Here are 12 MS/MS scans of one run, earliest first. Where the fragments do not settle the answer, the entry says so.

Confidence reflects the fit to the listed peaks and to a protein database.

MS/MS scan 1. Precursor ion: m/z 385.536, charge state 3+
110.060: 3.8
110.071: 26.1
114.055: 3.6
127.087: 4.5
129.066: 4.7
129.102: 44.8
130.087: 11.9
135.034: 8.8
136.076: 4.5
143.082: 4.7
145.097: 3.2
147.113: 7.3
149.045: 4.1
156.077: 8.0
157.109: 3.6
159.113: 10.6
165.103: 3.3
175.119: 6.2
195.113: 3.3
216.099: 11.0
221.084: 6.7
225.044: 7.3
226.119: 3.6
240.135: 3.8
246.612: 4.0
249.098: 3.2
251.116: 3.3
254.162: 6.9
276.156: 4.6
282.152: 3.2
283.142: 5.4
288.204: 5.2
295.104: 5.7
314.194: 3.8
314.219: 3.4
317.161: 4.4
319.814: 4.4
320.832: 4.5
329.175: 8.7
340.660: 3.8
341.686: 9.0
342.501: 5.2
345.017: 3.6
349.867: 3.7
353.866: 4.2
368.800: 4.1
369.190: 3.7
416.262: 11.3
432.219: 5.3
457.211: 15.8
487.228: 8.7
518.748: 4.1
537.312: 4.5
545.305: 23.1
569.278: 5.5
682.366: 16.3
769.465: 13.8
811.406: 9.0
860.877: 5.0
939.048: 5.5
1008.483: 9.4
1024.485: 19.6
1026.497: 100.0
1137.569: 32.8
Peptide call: KSQEHEQRL, 0.99
Identified fragments:
110.071  H immonium
288.204  y2
341.686  y5^2+
416.262  y3
545.305  y4
682.366  y5
811.406  y6
1008.483  y8-H2O
1026.497  y8

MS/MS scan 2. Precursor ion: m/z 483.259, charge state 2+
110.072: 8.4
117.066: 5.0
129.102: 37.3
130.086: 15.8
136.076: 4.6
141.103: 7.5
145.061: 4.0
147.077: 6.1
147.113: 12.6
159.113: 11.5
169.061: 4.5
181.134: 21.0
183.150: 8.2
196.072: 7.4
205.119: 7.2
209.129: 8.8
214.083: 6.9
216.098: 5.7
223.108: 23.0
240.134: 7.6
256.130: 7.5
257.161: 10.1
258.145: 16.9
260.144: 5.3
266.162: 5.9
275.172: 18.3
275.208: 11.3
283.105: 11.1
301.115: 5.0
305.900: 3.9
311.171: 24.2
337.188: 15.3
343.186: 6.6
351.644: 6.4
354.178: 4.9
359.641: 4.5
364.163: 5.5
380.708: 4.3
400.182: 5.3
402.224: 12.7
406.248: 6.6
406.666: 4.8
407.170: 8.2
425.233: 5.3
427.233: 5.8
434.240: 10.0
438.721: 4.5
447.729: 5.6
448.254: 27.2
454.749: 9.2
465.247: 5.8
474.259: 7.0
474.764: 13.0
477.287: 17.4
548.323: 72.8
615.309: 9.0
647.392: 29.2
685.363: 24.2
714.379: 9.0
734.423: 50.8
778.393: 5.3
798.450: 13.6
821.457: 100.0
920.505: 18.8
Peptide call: GSSSVAAMKK, 0.99
Identified fragments:
117.066  a2
129.102  y1-H2O
130.086  y1-NH3
145.061  b2
147.113  y1
214.083  b3-H2O
240.134  SVA-H2O internal
258.145  SVA internal
260.144  MK internal
275.208  y2
301.115  b4-H2O
400.182  b5-H2O
402.224  y8-H2O^2+
406.248  y3
454.749  y9^2+
477.287  y4
548.323  y5
647.392  y6
734.423  y7
821.457  y8

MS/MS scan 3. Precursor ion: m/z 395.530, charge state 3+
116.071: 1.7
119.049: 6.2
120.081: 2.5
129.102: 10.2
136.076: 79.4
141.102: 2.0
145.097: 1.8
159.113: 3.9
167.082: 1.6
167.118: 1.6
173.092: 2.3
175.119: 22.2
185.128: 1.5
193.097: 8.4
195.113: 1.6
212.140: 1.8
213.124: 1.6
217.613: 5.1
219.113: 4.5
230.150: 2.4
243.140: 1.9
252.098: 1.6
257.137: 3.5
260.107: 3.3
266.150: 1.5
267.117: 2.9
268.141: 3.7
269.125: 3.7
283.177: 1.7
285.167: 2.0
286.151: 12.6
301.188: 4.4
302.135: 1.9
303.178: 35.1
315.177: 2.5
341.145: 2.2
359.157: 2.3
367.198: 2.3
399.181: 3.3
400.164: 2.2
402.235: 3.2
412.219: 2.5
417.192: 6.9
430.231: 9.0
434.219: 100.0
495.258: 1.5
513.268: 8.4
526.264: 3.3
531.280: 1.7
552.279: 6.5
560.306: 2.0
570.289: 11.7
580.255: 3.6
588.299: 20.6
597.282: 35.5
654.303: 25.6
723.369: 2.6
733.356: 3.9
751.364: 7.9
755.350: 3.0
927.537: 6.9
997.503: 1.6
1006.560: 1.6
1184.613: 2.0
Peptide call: KTAETGYMQR, 0.99
Identified fragments:
136.076  Y immonium
145.097  TA-CO internal
173.092  TA internal
175.119  y1
212.140  b2-H2O
213.124  b2-NH3
217.613  y3^2+
230.150  b2
257.137  b5-H2O^2+
260.107  MQ internal
283.177  b3-H2O
285.167  y2-H2O
286.151  y2-NH3
301.188  b3
302.135  TAE internal
303.178  y2
359.157  AETG internal
402.235  a4
412.219  b4-H2O
417.192  y3-NH3
430.231  b4
434.219  y3
513.268  b5-H2O
531.280  b5
560.306  a6
570.289  b6-H2O
580.255  y4-NH3
588.299  b6
597.282  y4
654.303  y5
723.369  a7
733.356  b7-H2O
751.364  b7
755.350  y6

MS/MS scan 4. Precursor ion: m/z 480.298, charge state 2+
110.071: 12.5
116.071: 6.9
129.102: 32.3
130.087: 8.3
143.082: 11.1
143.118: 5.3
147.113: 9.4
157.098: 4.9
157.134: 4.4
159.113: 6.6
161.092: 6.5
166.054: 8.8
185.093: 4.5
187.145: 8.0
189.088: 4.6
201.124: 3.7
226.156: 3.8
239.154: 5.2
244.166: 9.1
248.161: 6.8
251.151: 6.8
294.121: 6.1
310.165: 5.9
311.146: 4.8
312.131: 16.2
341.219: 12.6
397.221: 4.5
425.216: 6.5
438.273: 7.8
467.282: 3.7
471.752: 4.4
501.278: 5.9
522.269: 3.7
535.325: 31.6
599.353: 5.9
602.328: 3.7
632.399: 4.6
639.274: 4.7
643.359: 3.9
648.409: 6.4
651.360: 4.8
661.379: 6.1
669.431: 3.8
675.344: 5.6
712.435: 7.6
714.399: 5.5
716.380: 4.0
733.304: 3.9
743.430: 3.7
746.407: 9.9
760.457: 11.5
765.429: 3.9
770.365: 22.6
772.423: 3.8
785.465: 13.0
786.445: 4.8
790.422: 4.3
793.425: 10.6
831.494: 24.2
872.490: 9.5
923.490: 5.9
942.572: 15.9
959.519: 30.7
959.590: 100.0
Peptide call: KAQSLAITK, 0.90
Identified fragments:
129.102  y1-H2O
130.087  y1-NH3
147.113  y1
248.161  y2
397.221  b4-H2O
599.353  b6
632.399  y6
712.435  b7
743.430  y7-NH3
760.457  y7
831.494  y8
959.590  prec
Probably mixed in: SSHLPPPPK, charge 2, m/z 480.27; its peaks: y2 244.166, b3 312.131, y3 341.219, b4 425.216, y4 438.273, b5 522.269, y5 535.325, y6 648.409, y7 785.465

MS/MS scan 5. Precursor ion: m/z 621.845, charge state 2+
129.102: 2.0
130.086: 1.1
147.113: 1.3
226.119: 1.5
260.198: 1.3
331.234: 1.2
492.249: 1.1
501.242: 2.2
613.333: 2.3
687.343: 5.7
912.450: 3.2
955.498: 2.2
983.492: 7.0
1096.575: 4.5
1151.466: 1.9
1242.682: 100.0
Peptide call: RTQDVSPQALK, 0.99
Identified fragments:
129.102  y1-H2O
130.086  y1-NH3
147.113  y1
260.198  y2
331.234  y3
492.249  b9^2+
501.242  b4
613.333  prec-NH3^2+
687.343  b6
912.450  b8
955.498  a9
983.492  b9
1096.575  b10
1242.682  prec

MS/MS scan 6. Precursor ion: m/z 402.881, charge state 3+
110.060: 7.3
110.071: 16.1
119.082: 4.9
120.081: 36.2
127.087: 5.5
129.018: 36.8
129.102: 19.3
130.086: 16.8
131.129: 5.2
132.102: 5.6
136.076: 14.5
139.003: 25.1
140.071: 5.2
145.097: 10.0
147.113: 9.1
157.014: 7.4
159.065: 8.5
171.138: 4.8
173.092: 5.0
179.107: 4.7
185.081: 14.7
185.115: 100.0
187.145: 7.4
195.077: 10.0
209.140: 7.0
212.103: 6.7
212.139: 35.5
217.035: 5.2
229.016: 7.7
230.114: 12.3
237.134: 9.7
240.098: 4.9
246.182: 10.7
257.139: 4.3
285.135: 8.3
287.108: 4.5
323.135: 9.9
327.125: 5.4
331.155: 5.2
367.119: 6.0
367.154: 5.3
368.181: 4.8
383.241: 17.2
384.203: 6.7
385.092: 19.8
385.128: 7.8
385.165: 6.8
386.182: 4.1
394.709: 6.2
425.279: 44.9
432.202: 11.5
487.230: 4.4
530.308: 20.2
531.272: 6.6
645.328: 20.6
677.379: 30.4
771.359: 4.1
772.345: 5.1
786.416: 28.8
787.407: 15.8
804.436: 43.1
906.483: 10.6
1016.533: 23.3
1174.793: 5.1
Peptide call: ATQTQFFHVK, 0.99
Identified fragments:
110.071  H immonium
120.081  F immonium
129.102  y1-H2O
130.086  y1-NH3
145.097  a2
147.113  y1
173.092  b2
246.182  y2
383.241  y3
384.203  FHV internal
394.709  y6-NH3^2+
432.202  FFH internal
530.308  y4
531.272  FFHV internal
677.379  y5
906.483  y7
1016.533  y8-H2O

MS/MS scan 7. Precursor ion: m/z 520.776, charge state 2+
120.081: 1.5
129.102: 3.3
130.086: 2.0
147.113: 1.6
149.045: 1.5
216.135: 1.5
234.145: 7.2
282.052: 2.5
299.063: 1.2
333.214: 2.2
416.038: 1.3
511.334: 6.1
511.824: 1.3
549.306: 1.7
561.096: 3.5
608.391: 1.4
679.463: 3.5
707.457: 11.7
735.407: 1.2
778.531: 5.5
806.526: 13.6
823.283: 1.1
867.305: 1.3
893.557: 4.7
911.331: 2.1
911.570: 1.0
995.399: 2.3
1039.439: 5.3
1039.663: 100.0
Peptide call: ASFSVVGM[Oxidation]VK, 0.90
Identified fragments:
120.081  F immonium
129.102  y1-H2O
130.086  y1-NH3
147.113  y1
549.306  y5
735.407  y7
Probably mixed in: RIQLPVVSK, charge 2, m/z 520.34; its peaks: y2 234.145, y3 333.214, b4 511.334, b5 608.391, b6 707.457, b7 806.526, b8 893.557

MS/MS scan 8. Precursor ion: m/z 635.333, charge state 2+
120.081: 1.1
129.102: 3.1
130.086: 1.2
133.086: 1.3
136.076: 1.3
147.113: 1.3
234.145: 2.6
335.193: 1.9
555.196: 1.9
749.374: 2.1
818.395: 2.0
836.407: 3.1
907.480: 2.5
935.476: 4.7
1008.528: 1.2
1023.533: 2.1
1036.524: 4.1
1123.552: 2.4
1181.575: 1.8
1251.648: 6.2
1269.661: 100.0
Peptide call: RTFSWASVTSK, 0.99
Identified fragments:
120.081  F immonium
129.102  y1-H2O
130.086  y1-NH3
147.113  y1
234.145  y2
335.193  y3
749.374  b6
818.395  b7-H2O
836.407  b7
907.480  a8
935.476  b8
1008.528  a9
1036.524  b9
1123.552  b10
1269.661  prec

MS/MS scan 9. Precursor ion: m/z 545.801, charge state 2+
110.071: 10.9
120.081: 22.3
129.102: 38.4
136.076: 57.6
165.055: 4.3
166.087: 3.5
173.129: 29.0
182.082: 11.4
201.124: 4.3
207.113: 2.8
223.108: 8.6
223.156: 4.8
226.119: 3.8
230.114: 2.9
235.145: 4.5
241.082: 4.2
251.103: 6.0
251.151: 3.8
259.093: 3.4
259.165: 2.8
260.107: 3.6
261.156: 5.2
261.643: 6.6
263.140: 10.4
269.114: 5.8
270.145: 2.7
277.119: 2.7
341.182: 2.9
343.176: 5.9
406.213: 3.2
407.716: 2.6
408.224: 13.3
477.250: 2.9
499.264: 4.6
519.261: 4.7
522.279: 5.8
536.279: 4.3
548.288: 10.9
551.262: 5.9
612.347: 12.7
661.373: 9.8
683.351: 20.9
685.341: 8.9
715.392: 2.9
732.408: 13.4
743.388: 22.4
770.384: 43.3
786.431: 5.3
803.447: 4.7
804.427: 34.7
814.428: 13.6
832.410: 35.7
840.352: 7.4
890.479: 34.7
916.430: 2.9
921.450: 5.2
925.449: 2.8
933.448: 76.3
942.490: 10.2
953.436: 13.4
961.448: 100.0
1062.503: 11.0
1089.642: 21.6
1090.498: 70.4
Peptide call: SLSAAIAAMQK, 0.90
Identified fragments:
129.102  y1-H2O
173.129  a2
201.124  b2
270.145  b3-H2O
341.182  b4-H2O
406.213  y3
477.250  y4
548.288  y5
661.373  y6
732.408  y7
803.447  y8
890.479  y9

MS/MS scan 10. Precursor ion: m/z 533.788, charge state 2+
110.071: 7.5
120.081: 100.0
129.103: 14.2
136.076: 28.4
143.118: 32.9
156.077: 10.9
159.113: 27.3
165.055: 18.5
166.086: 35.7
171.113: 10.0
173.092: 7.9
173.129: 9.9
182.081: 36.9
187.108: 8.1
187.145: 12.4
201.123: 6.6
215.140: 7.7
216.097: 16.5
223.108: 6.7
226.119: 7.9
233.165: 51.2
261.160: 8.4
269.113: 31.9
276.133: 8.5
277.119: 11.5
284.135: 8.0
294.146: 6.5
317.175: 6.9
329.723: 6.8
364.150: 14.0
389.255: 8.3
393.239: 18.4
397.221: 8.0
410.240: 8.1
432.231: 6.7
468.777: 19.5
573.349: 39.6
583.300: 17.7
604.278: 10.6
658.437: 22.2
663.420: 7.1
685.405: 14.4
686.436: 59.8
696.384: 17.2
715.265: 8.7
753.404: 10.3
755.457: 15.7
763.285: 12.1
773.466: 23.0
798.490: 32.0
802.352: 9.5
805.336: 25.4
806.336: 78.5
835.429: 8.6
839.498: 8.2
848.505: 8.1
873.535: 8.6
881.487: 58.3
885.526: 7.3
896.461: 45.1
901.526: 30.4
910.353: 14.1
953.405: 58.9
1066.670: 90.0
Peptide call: AVAELWLQH, 0.90
Identified fragments:
110.071  H immonium
143.118  a2
156.077  y1
171.113  b2
284.135  y2
397.221  y3
583.300  y4
696.384  y5
896.461  y7

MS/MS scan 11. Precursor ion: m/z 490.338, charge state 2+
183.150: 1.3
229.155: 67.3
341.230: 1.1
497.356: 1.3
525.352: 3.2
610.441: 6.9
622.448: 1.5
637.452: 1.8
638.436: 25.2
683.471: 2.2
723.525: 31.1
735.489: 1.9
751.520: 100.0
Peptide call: LARALLLPL, 0.50; RLAALLLPL, 0.40
The fragments do not clearly separate these candidates.
Identified fragments for the first candidate:
229.155  y2
341.230  b3
497.356  a5
525.352  b5
610.441  a6
638.436  b6
723.525  a7
751.520  b7

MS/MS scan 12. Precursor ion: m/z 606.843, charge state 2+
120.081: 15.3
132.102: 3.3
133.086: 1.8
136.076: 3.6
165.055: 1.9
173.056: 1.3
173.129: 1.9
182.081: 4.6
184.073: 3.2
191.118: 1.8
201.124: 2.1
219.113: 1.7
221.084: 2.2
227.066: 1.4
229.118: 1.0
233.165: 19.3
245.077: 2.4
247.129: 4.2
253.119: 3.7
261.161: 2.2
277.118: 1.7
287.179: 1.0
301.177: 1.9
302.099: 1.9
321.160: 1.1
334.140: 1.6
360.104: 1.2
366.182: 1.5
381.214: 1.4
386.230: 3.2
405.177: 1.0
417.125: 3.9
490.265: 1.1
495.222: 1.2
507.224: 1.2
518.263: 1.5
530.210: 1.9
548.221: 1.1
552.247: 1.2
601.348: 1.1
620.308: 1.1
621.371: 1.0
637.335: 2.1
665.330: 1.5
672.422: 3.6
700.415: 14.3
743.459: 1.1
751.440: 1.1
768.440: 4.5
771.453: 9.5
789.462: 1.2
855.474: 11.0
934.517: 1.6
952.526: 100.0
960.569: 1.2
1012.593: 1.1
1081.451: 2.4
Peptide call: FIPSFRLVAY, 0.99
Identified fragments:
120.081  F immonium
136.076  Y immonium
182.081  y1
233.165  a2
253.119  y2
261.161  b2
601.348  PSFRL internal
621.371  y5
700.415  PSFRLV internal
768.440  y6
855.474  y7
934.517  y8-H2O
952.526  y8
960.569  b8

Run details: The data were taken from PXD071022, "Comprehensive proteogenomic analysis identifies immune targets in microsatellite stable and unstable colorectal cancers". The biological material was derived from Homo sapiens. Sample details: material: primary tumor tissue (colon); clinical group: colorectal adenocarcinoma; extract: HLA class I peptides (W6/32 immunoprecipitation). Protease: none. These spectra were measured on Orbitrap Ascend.